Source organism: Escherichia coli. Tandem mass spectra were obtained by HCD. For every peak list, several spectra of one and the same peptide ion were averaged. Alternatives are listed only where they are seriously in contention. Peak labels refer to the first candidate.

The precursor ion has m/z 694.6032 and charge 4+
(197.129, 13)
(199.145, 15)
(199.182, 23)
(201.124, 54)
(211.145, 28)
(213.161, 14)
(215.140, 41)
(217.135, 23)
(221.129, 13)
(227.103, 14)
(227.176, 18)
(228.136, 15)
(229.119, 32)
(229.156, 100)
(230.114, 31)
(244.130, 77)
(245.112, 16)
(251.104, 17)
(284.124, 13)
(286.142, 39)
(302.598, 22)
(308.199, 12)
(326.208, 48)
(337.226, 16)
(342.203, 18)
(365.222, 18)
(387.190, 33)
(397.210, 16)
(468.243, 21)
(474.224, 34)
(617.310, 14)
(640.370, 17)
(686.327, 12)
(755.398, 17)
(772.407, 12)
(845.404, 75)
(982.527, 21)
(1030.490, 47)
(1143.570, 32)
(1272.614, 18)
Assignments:
  617.310 y5
  845.404 y7 +PM
  1030.490 y9 +GQ
  1143.570 y10 +L
  1272.614 y11 +E
  201.124 b2 +SI
  387.190 b4 +DA
  244.130 y2-H2O
  245.112 y2-NH3
  468.243 b5-H2O
  286.142 DAV internal
Proposed peptide: SIDAVVDVTN[Deamidated]YVLLELGQPMHAFDK
Confidence: 90%
Modified residues: deamidation on N10
Chemical formula: C125H195N29O40S
Calculated monoisotopic mass: 2774.3837 Da
Source protein: Phenylalanine--tRNA ligase beta subunit (pheT, P07395)
Protein positions: 245-269
Order taken from the database: S1-I2, D3-A4, V5-L14, G17-Q18, P19-M20, H21-K25